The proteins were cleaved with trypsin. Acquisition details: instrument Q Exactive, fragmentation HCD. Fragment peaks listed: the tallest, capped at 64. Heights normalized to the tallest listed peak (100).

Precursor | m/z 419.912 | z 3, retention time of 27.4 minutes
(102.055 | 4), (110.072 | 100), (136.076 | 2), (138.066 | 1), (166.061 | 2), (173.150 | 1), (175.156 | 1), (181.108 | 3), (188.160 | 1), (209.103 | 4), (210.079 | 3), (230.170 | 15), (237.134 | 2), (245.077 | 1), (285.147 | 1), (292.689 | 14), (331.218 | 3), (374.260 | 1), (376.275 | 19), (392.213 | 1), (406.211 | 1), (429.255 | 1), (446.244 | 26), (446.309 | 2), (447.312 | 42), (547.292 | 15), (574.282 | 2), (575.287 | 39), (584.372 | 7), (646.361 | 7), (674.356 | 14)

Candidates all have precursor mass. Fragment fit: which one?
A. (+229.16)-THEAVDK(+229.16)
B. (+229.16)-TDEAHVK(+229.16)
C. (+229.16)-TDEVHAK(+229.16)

(+229.16)-TDEVHAK(+229.16), choice C.

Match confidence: confident
Peak annotations: 376.275 is y1 +K(+229.16), 447.312 is y2 +A, 584.372 is y3 +H, 292.689 is y3²⁺, 331.218 is b1 +(+229.16)-T, 446.244 is b2 +D, 575.287 is b3 +E, 674.356 is b4 +V, 406.211 is b5²⁺ +H, 547.292 is a3, 646.361 is a4, 181.108 is internal HA-CO, 209.103 is internal HA, 237.134 is internal VH, 245.077 is internal DE, 102.055 is Imm-E, 110.072 is Imm-H, 230.170 is tag ion